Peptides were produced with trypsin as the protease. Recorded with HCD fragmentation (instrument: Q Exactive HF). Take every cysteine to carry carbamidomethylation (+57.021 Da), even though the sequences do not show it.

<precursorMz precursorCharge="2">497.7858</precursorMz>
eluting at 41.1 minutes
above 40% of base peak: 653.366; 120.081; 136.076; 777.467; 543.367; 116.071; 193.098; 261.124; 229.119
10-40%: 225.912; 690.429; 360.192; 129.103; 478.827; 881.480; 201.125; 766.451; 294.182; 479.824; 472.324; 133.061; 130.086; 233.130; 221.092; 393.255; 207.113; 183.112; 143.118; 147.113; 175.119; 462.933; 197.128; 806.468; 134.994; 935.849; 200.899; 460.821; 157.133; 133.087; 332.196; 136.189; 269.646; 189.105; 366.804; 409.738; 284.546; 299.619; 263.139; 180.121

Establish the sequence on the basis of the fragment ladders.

The neutral mass calculated from the precursor m/z 497.7858 and charge 2+ is 993.557 Da.

y series read C-terminus first; origin at water plus a proton (19.018):
y1 147.113: +128.095 = K
y2 294.182: +147.069 = F
y3 393.255: +99.073 = V
y5 653.366: +260.111 = tentatively L/I + M(+15.99), or P + Y, order unknown
y6 766.451: +113.085 = L/I
y7 881.480: +115.029 = D
Delta (MH+ - last y): 113.08 = L/I

Result: LDL[gap 260.111]VFK, incomplete where a mass is shown. L = Leu or Ile.

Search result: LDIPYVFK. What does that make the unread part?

PY accounts for the 260.111 gap (calc. 260.116).
The whole peptide comes to 993.554 Da, against 993.557 measured.

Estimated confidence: 0.99
Explained peaks: y_5 653.366, Imm-F 120.081, Imm-Y 136.076, b_2 229.119, internal-PYV 360.192, y_1-H2O 129.103, y_7 881.480, a_2 201.125, y_6 766.451, y_2 294.182, y_1-NH3 130.086, y_3 393.255, y_1 147.113